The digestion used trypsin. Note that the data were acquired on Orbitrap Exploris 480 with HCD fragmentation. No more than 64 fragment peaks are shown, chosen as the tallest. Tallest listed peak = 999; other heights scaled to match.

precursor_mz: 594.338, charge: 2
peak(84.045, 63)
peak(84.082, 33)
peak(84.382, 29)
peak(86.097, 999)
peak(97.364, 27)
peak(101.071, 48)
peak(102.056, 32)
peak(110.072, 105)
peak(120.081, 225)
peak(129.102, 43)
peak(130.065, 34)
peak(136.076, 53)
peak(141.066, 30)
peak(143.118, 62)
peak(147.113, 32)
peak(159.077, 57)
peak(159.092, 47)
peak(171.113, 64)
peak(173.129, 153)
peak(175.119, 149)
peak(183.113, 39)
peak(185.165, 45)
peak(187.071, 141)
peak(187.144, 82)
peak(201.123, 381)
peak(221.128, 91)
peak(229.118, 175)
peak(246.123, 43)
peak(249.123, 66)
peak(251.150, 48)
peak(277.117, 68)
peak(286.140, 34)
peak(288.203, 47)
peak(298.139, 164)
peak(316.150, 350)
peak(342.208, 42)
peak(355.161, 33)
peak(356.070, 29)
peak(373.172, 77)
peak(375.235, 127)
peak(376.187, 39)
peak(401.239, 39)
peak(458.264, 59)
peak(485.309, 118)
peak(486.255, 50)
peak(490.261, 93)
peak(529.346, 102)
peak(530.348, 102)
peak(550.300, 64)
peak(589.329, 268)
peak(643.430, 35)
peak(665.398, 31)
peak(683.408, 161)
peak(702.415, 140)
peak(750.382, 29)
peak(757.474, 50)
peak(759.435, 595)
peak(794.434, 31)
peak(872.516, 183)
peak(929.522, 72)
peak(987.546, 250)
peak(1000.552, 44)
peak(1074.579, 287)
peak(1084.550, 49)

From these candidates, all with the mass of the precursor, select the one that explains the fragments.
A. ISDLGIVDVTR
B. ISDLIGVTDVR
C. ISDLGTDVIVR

Answer: A

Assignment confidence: 90%
Peak assignments: 175.119 -> y1+ | 375.235 -> y3+ | 490.261 -> y4+ | 589.329 -> y5+ | 702.415 -> y6+ | 759.435 -> y7+ | 872.516 -> y8+ | 987.546 -> y9+ | 1074.579 -> y10+ | 201.123 -> b2+ | 316.150 -> b3+ | 486.255 -> b5+ | 183.113 -> b2-H2O+ | 298.139 -> b3-H2O+ | 173.129 -> a2+ | 458.264 -> a5+ | 143.118 -> LG-CO internal | 171.113 -> LG internal | 229.118 -> DL internal | 286.140 -> DLG internal | 373.172 -> SDLG internal | 86.097 -> imm L/I